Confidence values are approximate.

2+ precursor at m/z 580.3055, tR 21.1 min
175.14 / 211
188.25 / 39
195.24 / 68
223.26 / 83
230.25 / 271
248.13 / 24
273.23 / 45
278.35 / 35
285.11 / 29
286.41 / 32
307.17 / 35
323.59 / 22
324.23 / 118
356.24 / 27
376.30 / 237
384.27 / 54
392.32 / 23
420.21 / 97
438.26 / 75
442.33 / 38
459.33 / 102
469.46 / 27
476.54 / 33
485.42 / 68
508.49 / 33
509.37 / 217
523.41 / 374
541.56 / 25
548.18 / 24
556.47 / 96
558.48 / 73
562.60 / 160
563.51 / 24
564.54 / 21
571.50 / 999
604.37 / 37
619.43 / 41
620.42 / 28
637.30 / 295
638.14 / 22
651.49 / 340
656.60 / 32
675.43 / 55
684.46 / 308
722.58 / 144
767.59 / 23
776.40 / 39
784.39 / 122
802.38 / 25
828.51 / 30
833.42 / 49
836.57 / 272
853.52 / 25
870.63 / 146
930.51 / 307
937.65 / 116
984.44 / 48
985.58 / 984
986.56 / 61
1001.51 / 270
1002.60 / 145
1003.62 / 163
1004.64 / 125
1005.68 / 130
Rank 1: [TMT6plex]-PGTAQWDR (firm)
Molecular formula: C48[13C]4H79N14[15N]O15; Monoisotopic mass: 1158.5985 Da; Mass error: -1.7 ppm; Share of listed intensity explained: 40%; Organism: Mus musculus; Neutral mass: 1158.596 Da; Order taken from the database: none
Annotated peaks:
571.50	prec-H2O²⁺
985.58	b7
684.46	b5
175.14	y1
870.63	b6
459.33	y3-NH3
556.47	b4
485.42	b3
986.56	b7 M+1
675.43	y5
384.27	b2
833.42	y7
273.23	y2-NH3
776.40	y6
604.37	y4
356.24	a2
853.52	b6-NH3

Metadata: Species: Mus musculus. The digesting enzyme was trypsin. How were the spectra acquired? On Orbitrap Fusion, using CID. Low-resolution MS/MS; allow 0.5 m/z on fragment masses.